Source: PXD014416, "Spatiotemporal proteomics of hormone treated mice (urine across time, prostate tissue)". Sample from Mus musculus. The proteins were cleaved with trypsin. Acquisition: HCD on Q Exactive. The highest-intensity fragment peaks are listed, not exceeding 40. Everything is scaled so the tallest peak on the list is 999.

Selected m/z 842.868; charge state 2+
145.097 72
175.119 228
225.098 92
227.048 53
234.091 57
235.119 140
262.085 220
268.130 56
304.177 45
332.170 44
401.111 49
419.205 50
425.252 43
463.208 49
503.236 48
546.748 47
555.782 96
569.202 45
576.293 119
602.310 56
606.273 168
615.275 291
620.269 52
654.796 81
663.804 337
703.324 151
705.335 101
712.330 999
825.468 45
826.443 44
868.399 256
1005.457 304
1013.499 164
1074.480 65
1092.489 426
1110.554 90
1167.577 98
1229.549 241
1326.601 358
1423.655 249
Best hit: TC[+57.0215]PPHSHYELC[+57.0215]QR
Reliability: high, 99%
PTMs: carbamidomethylation on C2 and carbamidomethylation on C11
Elemental formula: C70H105N23O22S2
Cleavages seen: 10 of 12
Species: Mus musculus
Order taken from the database: T1-C2, C11-Q12
Explained peaks:
- y1, 175.119
- HS internal, 225.098
- a2, 234.091
- PH internal, 235.119
- b2, 262.085
- PPH internal, 332.170
- PPHS internal, 419.205
- y3, 463.208
- y7 2+, 503.236
- y8 2+, 546.748
- y4, 576.293
- y9-H2O 2+, 606.273
- y9 2+, 615.275
- y10-H2O 2+, 654.796
- y10 2+, 663.804
- y11-H2O 2+, 703.324
- y5, 705.335
- y11 2+, 712.330
- y6, 868.399
- y7, 1005.457
- y8-H2O, 1074.480
- y8, 1092.489
- y9, 1229.549
- y10, 1326.601
- y11, 1423.655